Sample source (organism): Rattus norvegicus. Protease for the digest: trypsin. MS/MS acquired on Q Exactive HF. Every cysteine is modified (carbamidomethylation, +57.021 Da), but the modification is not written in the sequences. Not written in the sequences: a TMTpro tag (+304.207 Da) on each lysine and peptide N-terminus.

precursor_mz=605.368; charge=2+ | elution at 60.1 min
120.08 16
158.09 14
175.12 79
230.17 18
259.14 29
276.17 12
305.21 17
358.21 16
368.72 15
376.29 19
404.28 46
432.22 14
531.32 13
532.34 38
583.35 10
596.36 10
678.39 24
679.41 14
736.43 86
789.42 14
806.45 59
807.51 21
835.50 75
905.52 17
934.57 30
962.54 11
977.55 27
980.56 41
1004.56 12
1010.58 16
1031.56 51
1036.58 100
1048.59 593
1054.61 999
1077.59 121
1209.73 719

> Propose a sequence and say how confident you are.
VQFGVVTR
Confidence: almost certain

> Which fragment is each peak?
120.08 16 Imm-F
158.09 14 y(1)-NH3
175.12 79 y(1)
230.17 18 ?
259.14 29 y(2)-NH3
276.17 12 y(2)
305.21 17 tag ion
358.21 16 y(3)-NH3
368.72 15 ?
376.29 19 a(1)
404.28 46 b(1)
432.22 14 ?
531.32 13 y(5)
532.34 38 b(2)
583.35 10 ?
596.36 10 precursor-H2O 2+
678.39 24 y(6)
679.41 14 b(3)
736.43 86 b(4)
789.42 14 y(7)-NH3
806.45 59 y(7)
807.51 21 a(5)
835.50 75 b(5)
905.52 17 ?
934.57 30 b(6)
962.54 11 ?
977.55 27 ?
980.56 41 ?
1004.56 12 ?
1010.58 16 ?
1031.56 51 ?
1036.58 100 ?
1048.59 593 ?
1054.61 999 ?
1077.59 121 ?
1209.73 719 precursor